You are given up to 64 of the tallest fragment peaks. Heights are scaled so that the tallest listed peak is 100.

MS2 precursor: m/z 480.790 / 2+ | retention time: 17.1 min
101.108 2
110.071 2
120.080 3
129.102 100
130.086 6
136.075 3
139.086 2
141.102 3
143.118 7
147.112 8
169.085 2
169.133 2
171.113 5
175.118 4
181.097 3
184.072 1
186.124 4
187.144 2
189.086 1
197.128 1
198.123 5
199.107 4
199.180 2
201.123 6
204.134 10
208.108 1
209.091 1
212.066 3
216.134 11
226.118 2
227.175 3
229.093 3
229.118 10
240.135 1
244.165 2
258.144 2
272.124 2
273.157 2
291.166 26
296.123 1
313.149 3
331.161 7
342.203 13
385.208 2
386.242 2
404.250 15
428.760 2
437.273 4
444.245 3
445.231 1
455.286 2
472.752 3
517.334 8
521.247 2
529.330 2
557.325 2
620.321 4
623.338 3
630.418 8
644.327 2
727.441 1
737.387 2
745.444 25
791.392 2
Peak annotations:
147.112,y1
204.134,y2
291.166,y3
404.250,y4
517.334,y5
630.418,y6
745.444,y7
437.273,y8 2+
216.134,b2
331.161,b3
444.245,b4
557.325,b5
129.102,y1-H2O
130.086,y1-NH3
186.124,y2-H2O
273.157,y3-H2O
386.242,y4-H2O
727.441,y7-H2O
428.760,y8-NH3 2+
198.123,b2-H2O
199.107,b2-NH3
313.149,b3-H2O
529.330,a5
199.180,internal LL-CO
201.123,internal LS
227.175,internal LL
229.118,internal DL
240.135,internal LSG-H2O
258.144,internal LSG
342.203,internal DLL
455.286,internal DLLL
101.108,imm. K
Shortlist:
  SKDLLLSGK [0.99]
Modified residues: none
Cleavages seen: 8 of 8
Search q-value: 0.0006
Residues whose order the peaks leave open: none

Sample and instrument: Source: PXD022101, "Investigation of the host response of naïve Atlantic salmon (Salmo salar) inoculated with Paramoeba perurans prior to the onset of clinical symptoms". Organism: Salmo salar. The sample: material: blood serum. Digestion enzyme: trypsin. Instrument and fragmentation method: Q Exactive, HCD.